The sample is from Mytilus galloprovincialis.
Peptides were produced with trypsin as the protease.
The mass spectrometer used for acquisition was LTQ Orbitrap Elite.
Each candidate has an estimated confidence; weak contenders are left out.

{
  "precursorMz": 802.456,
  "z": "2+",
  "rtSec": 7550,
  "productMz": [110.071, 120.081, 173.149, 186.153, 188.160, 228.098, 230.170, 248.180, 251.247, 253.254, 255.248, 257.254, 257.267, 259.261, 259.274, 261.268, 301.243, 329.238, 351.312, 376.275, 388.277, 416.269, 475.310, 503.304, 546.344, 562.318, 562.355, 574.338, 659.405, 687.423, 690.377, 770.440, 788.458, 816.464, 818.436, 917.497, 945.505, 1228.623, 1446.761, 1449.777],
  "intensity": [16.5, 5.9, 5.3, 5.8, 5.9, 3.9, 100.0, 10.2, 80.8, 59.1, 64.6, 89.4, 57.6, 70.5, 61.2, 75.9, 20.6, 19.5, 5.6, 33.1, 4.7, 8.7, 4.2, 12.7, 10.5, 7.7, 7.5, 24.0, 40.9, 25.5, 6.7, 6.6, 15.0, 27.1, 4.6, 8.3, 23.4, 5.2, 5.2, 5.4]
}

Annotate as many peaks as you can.
230.170 = whole tag | 301.243 = a1+ | 329.238 = b1+ | 376.275 = y1+ | 388.277 = a2+ | 416.269 = b2+ | 475.310 = a3+ | 503.304 = b3+ | 546.344 = a4+ | 562.355 = y2+ | 574.338 = b4+ | 659.405 = y3+ | 687.423 = b5+ | 770.440 = y4-H2O+ | 816.464 = b6+ | 917.497 = y5+ | 945.505 = b7+

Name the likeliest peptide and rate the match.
{"[TMT6plex]-VSSALEEPWK[TMT6plex]": 0.99}

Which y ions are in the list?
y1, y2, y3 and y5.

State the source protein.
Uncharacterized protein (MGAL_10B089636, A0A8B6FFB6), residues 26 to 35.

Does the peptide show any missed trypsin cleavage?
None.